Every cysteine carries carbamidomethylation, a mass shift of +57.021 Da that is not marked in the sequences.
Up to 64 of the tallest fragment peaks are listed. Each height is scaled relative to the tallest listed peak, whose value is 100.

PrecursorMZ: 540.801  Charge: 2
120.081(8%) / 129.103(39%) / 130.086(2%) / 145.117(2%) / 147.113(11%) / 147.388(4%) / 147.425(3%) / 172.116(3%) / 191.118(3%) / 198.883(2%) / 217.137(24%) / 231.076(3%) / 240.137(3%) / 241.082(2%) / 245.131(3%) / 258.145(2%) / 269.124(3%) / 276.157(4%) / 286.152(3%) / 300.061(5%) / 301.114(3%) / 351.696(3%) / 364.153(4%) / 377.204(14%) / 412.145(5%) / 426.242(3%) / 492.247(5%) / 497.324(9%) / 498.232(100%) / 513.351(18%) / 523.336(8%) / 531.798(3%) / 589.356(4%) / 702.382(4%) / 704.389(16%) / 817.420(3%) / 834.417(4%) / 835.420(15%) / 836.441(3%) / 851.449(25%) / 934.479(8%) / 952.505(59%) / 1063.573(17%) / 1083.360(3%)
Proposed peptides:
1) KTFDLVTEK 0.99
Modified residues: none; Formula: C49H81N11O16; Matched intensity: 45%; Precursor neutral mass: 1079.587 Da
Ions assigned:
120.081(8%) Imm-F / 129.103(39%) y1-H2O / 130.086(2%) y1-NH3 / 145.117(2%) ? / 147.113(11%) y1 / 147.388(4%) ? / 147.425(3%) ? / 172.116(3%) ? / 191.118(3%) ? / 198.883(2%) ? / 217.137(24%) ? / 231.076(3%) ? / 240.137(3%) ? / 241.082(2%) ? / 245.131(3%) ? / 258.145(2%) y2-H2O / 269.124(3%) ? / 276.157(4%) y2 / 286.152(3%) ? / 300.061(5%) ? / 301.114(3%) ? / 351.696(3%) ? / 364.153(4%) int(TFD) / 377.204(14%) y3 / 412.145(5%) ? / 426.242(3%) ? / 492.247(5%) b4 / 497.324(9%) ? / 498.232(100%) ? / 513.351(18%) ? / 523.336(8%) ? / 531.798(3%) prec-H2O++ / 589.356(4%) y5 / 702.382(4%) ? / 704.389(16%) b6 / 817.420(3%) ? / 834.417(4%) y7-NH3 / 835.420(15%) ? / 836.441(3%) ? / 851.449(25%) y7 / 934.479(8%) b8 / 952.505(59%) y8 / 1063.573(17%) ? / 1083.360(3%) ?

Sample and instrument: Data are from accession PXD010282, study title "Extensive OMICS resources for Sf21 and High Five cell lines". Species in the dataset: Spodoptera frugiperda and Trichoplusia ni. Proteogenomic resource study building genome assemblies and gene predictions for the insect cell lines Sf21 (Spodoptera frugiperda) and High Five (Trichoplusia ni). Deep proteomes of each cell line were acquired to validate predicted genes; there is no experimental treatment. Recorded for this sample: strain: High Five; material: cells; extract: tryptic peptides, high pH reversed-phase prefractionated; method: MaxQuant Andromeda peak list, HCD FTMS. Enzyme: trypsin. Fragments with a clear isotope pattern were recalculated as singly charged ions.